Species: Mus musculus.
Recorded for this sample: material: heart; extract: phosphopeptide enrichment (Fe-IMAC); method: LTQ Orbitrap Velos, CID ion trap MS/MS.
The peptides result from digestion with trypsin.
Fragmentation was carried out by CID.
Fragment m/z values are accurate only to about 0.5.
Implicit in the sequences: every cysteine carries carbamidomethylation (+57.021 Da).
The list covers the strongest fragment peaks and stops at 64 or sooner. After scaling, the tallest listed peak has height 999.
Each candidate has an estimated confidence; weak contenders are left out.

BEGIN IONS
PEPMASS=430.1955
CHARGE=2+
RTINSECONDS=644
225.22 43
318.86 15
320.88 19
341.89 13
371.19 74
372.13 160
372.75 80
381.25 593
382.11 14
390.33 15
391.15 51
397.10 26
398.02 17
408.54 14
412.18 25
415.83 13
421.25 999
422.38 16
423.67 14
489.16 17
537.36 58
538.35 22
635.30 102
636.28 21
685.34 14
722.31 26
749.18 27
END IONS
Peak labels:
225.22  b2
371.19  y3
381.25  precursor-H3PO4(2+)
391.15  b4-H3PO4
421.25  precursor-H2O(2+)
537.36  y5-H3PO4
635.30  y5
636.28  y5 13C
722.31  y6
Match: HSPS[+79.9663]PVR 98%
PTMs: phosphorylation on S4; Precursor mass error: +1.8 ppm; Matched intensity: 79%; Bonds covered: 3 of 6; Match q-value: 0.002; Protein: Titin (Ttn, A2ASS6); Position in protein: 287-293